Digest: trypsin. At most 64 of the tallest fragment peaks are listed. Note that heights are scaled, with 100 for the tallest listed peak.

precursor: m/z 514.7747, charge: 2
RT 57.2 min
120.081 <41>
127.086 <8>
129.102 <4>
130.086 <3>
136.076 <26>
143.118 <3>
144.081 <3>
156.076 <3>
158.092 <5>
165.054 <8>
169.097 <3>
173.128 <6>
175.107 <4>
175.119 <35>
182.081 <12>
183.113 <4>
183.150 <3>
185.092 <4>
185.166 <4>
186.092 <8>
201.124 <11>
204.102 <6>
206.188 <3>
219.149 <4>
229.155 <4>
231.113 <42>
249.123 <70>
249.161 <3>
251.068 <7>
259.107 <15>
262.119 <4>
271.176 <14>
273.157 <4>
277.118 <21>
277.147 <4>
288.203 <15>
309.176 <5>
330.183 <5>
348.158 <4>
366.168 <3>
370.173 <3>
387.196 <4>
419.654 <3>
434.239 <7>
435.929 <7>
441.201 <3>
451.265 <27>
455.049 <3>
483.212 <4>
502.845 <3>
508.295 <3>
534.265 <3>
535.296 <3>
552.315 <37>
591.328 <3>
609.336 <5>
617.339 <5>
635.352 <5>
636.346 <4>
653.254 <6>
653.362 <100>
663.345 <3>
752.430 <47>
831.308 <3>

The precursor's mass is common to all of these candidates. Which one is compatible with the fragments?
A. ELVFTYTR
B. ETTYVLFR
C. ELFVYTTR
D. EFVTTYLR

D, i.e. EFVTTYLR.

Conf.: 0.99
Identified fragments:
m/z 175.119: y1
m/z 288.203: y2
m/z 451.265: y3
m/z 552.315: y4
m/z 653.362: y5
m/z 752.430: y6
m/z 277.118: b2
m/z 158.092: y1-NH3
m/z 271.176: y2-NH3
m/z 434.239: y3-NH3
m/z 635.352: y5-H2O
m/z 259.107: b2-H2O
m/z 249.123: a2
m/z 173.128: internal-VT-CO
m/z 183.113: internal-VT-H2O
m/z 201.124: internal-VT
m/z 348.158: internal-TTY-H2O
m/z 366.168: internal-TTY
m/z 120.081: imm F
m/z 136.076: imm Y